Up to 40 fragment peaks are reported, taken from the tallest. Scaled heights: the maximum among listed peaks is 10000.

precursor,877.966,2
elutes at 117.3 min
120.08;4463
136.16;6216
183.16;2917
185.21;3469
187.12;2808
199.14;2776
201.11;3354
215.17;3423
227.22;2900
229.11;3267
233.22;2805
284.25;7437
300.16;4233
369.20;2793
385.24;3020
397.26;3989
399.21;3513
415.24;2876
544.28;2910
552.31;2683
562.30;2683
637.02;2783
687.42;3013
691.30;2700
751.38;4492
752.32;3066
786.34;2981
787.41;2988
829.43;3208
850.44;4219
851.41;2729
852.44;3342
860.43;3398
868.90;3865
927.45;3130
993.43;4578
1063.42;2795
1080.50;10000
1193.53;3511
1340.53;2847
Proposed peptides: {"ITSIFISSDMTIEGIK": 0.90}
Calculated mass: 1753.9172 Da; Backbone bonds with an ion: 5 of 15; From protein: Uncharacterized protein (SPN3US_0032, G5DEC5); Protein's organism: Salmonella phage; Neutral mass: 1753.917 Da; Order not fixed by the main ion series: I1-T2, S3-I4, S8-K16
Marked peaks:
120.08;4463 <F immonium>
136.16;6216 <unassigned>
183.16;2917 <unassigned>
185.21;3469 <unassigned>
187.12;2808 <a_2>
199.14;2776 <unassigned>
201.11;3354 <unassigned>
215.17;3423 <b_2>
227.22;2900 <unassigned>
229.11;3267 <unassigned>
233.22;2805 <unassigned>
284.25;7437 <b_3-H2O>
300.16;4233 <unassigned>
369.20;2793 <unassigned>
385.24;3020 <unassigned>
397.26;3989 <b_4-H2O>
399.21;3513 <unassigned>
415.24;2876 <b_4>
544.28;2910 <b_5-H2O>
552.31;2683 <unassigned>
562.30;2683 <b_5>
637.02;2783 <unassigned>
687.42;3013 <unassigned>
691.30;2700 <unassigned>
751.38;4492 <unassigned>
752.32;3066 <unassigned>
786.34;2981 <unassigned>
787.41;2988 <unassigned>
829.43;3208 <unassigned>
850.44;4219 <unassigned>
851.41;2729 <unassigned>
852.44;3342 <unassigned>
860.43;3398 <unassigned>
868.90;3865 <p-H2O^2>
927.45;3130 <unassigned>
993.43;4578 <y_9>
1063.42;2795 <y_10-NH3>
1080.50;10000 <y_10>
1193.53;3511 <y_11>
1340.53;2847 <y_12>

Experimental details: Sample: Salmonella phage SPN3US. Sample details: material: cells; medium: M9CA medium with glucose. The peptides result from digestion with trypsin. Source instrument: Orbitrap Fusion Lumos. Low-resolution MS/MS; allow 0.5 m/z on fragment masses.